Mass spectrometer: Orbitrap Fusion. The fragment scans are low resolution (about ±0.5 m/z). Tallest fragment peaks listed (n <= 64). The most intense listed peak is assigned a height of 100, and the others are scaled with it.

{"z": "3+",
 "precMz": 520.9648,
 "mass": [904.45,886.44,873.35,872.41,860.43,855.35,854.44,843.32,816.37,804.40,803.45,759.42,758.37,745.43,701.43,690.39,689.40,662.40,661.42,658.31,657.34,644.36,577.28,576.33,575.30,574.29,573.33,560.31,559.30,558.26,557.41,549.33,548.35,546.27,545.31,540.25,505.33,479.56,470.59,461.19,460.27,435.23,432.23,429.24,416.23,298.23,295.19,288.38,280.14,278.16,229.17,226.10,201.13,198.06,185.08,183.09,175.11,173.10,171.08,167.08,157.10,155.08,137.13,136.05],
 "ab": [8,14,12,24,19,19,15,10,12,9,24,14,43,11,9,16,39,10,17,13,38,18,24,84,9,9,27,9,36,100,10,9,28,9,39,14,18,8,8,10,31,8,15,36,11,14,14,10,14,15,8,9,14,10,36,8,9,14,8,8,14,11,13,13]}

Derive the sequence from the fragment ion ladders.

Precursor: m/z 520.9648; charge: 3+; neutral mass: 1559.873 Da.

y ions, from the C-terminus, starting at water plus a proton (19.018):
y? 185.08: +166.06 = unidentified residues
y? 298.23: +113.15 = L/I
y? 429.24: +131.01 = M
y? 558.26: +129.02 = E
y? 657.34: +99.08 = V
y? 758.37: +101.03 = T
y? 872.41: +114.04 = N
Remaining mass between the last y ion and MH+: 688.47 = unidentified residues

Start at 1.007 (a proton) and follow the b series from the N-terminus:
b2 295.19: +294.18 = a mass that would fit F + F, or F + M(+15.99), or M + Y, or M(+15.99) + M(+15.99)
b4 505.33: +210.14 = a mass that would fit L/I + P
b5 576.33: +71.00 = A
b6 689.40: +113.07 = L/I
b7 803.45: +114.05 = N
b8 904.45: +101.00 = T

Result: [294.18 Da][210.14 Da]ALNTVEML[166.06 Da], incomplete where a mass is shown. Read L as L or I.

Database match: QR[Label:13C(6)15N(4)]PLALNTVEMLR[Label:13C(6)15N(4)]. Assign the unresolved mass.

294.18 Da is QR[Label:13C(6)15N(4)], whose residues add up to 294.168.
210.14 Da is PL, whose residues add up to 210.137.
166.06 Da is R[Label:13C(6)15N(4)], whose residues add up to 166.109.
Peptide mass: 1559.872 Da (calculated).

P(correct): 99%
Annotated peaks: 167.08 is y1-H2O, 185.08 is y1, 278.16 is b2-NH3, 295.19 is b2, 298.23 is y2, 429.24 is y3, 505.33 is b4, 540.25 is y4-H2O, 548.35 is a5, 558.26 is y4, 559.30 is y4 isotope, 576.33 is b5, 577.28 is b5 isotope, 657.34 is y5, 658.31 is y5 isotope, 689.40 is b6, 690.39 is b6 isotope, 758.37 is y6, 759.42 is y6 isotope, 803.45 is b7, 804.40 is b7 isotope, 872.41 is y7, 873.35 is y7 isotope, 886.44 is b8-H2O, 904.45 is b8